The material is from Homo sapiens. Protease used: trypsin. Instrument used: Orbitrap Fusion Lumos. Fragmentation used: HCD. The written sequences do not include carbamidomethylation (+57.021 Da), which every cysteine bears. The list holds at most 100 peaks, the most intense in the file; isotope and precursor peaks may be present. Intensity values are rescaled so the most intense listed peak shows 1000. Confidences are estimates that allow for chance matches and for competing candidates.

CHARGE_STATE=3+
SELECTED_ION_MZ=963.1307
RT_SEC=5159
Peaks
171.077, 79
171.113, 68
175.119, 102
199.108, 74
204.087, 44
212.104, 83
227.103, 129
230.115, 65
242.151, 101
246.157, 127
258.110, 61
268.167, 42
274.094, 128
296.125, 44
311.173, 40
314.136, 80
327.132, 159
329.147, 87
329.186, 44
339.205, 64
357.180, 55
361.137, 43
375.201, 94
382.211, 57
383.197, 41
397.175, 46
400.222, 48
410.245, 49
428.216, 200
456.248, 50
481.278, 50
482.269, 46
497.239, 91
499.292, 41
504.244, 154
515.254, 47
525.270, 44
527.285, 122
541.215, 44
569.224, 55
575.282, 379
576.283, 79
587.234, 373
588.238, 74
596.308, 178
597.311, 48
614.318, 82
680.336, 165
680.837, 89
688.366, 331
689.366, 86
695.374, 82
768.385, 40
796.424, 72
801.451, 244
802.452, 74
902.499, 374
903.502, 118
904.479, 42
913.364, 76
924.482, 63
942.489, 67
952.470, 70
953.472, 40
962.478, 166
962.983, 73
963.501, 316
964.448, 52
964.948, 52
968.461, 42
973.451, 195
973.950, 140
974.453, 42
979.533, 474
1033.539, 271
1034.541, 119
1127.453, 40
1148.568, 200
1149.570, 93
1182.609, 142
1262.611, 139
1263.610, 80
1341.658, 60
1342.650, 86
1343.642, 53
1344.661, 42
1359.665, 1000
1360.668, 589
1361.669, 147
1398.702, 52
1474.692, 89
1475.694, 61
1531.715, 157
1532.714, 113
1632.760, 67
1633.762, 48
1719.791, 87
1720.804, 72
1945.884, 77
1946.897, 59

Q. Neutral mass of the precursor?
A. A neutral mass of 2886.370 Da follows from (m/z − 1.00728) × 3.

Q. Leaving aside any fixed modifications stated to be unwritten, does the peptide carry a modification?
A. Yes, list deamidation on N5 and deamidation on N19.

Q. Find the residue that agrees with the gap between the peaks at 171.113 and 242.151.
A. A difference of 71.038 is observed; it matches alanine (A), residue mass 71.037.

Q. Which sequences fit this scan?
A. VAAAN[Deamidated]VSVTQPESTGDPNN[Deamidated]MTLLAEEAR
Estimated confidence: firm
Alternative assignments: -

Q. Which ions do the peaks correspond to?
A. y12 (1359.665), y12 13C (1360.668), y5 (575.282), y8 (902.499), int(PESTGD) (587.234), y6 (688.366), y9 (1033.539), y7 (801.451), b5 (428.216), y10 (1148.568), y18++ (973.451), b7-H2O (596.308), y12++ (680.336), int(DPN) (327.132), y14 (1531.715), y4 (504.244), y12 13C2 (1361.669), y18++ 13C (973.950), y11 (1262.611), int(PE) (227.103), y2 (246.157), b6 (527.285), y9 13C (1034.541), y8 13C (903.502), y14 13C (1532.714), y1 (175.119), b3 (242.151), y3 (375.201), y10 13C (1149.570), y13 (1474.692), y12++ 13C (680.837), y16 (1719.791), int(AAAN[Deamidated]) (329.147), y12-H2O 13C (1342.650), y6 13C (689.366), int(PN) (212.104), b8-H2O (695.374), b7 (614.318), int(PES) (314.136), y11 13C (1263.610), y5 13C (576.283), y18 (1945.884), y7 13C (802.452), int(PESTGD) 13C (588.238), int(PE-CO) (199.108), b9-H2O (796.424), y16 13C (1720.804), b2 (171.113), b10 (942.489), y15 (1632.760), int(TQ) (230.115), b10-H2O (924.482), int(AAN[Deamidated]) (258.110), y13 13C (1475.694), y12-H2O (1341.658), y18 13C (1946.897), int(AAN[Deamidated]V) (357.180), y12-H2O 13C2 (1343.642), y15 13C (1633.762), b7-H2O 13C (597.311), a5 (400.222), int(VTQ) (329.186), int(PES-H2O) (296.125), int(STGD) (361.137), y18++ 13C2 (974.453), a6 (499.292), int(VTQ-H2O) (311.173)

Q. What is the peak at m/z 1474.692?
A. The annotation at m/z 1474.692 is y13, which stands for the last 13 residues (DPNNMTLLAEEAR), charge 1+.